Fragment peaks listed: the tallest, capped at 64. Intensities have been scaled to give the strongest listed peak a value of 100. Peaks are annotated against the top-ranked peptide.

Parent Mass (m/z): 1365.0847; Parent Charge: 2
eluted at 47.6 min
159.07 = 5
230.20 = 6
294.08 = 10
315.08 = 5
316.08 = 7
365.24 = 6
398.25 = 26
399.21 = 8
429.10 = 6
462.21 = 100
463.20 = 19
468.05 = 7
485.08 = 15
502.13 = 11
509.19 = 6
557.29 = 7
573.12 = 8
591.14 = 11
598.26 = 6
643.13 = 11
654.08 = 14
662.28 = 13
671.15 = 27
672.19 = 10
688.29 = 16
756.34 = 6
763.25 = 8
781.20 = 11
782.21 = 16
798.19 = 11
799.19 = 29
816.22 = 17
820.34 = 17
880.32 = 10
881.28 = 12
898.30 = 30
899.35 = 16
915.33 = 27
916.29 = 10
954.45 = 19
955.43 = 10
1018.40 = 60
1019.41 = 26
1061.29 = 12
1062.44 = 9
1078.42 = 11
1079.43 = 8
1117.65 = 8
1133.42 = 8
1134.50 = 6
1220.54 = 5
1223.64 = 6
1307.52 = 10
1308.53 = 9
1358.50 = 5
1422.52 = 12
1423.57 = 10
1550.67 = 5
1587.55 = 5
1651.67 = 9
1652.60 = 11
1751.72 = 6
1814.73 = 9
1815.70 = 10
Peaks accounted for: 294.08 -> y2 | 365.24 -> y3 | 462.21 -> y4 | 591.14 -> y5 | 662.28 -> y6 | 763.25 -> y7 | 820.34 -> y8 | 1018.40 -> y10 | 1133.42 -> y11 | 1220.54 -> y12 | 1550.67 -> y15 | 1651.67 -> y16 | 1814.73 -> y17 | 502.13 -> b5 | 688.29 -> b6 | 816.22 -> b7 | 915.33 -> b8 | 1078.42 -> b9 | 573.12 -> y5-18 | 485.08 -> b5-17 | 671.15 -> b6-17 | 798.19 -> b7-18 | 799.19 -> b7-17 | 898.30 -> b8-17 | 1061.29 -> b9-17 | 1307.52 -> b11 or y13 | 1422.52 -> y14 or b12 | 463.20 -> y4 13C | 672.19 -> b6-17 13C | 899.35 -> b8-17 13C | 916.29 -> b8 13C | 1019.41 -> y10 13C | 1062.44 -> b9-17 13C | 1079.43 -> b9 13C | 1134.50 -> y11 13C | 1652.60 -> y16 13C | 1815.70 -> y17 13C
Peptide call: TGDNNWQVYTQDSSDPTGTAEPAM(ox)K
Estimated confidence: 99%
Chemical formula: C113H169N31O46S
Bonds covered: 16 of 24
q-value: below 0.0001
Stretches of unproven order: T1-N5, Q11-S13, P16-T17, M24-K25

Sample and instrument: Proteins were cut into peptides with trypsin. MS/MS on Orbitrap Fusion, fragmentation by HCD. Fragments were measured at unit resolution, so match them within 0.5 m/z.